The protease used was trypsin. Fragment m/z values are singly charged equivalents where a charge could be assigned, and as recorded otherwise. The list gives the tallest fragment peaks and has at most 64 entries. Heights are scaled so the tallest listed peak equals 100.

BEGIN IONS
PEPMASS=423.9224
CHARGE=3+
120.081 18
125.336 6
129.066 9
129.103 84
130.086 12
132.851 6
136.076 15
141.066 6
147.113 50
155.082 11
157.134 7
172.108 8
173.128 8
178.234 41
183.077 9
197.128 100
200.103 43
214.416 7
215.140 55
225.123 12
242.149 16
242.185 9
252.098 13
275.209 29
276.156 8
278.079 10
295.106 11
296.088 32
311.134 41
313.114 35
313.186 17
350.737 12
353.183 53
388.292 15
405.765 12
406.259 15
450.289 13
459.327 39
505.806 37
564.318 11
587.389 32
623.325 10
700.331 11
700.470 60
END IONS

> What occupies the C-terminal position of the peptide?
Lysine [K].

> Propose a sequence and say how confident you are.
ELQAQLQALKK (prob. 0.95)

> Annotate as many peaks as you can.
147.113 y1, 275.209 y2, 388.292 y3, 459.327 y4, 587.389 y5, 700.470 y6, 350.737 y6 2+, 450.289 y8 2+, 129.103 y1-H2O, 130.086 y1-NH3, 406.259 y7-NH3 2+, 505.806 y9-NH3 2+, 225.123 b2-H2O, 353.183 b3-H2O, 215.140 a2, 172.108 int QA-CO, 200.103 int QA, 242.149 int LQ, 242.185 int LK, 313.186 int LQA

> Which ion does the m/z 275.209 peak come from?
For m/z 275.209, the assignment is y2: the last 2 residues (KK), charge 1+.

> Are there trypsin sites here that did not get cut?
The missed-cleavage count is 1, with no cut after K10.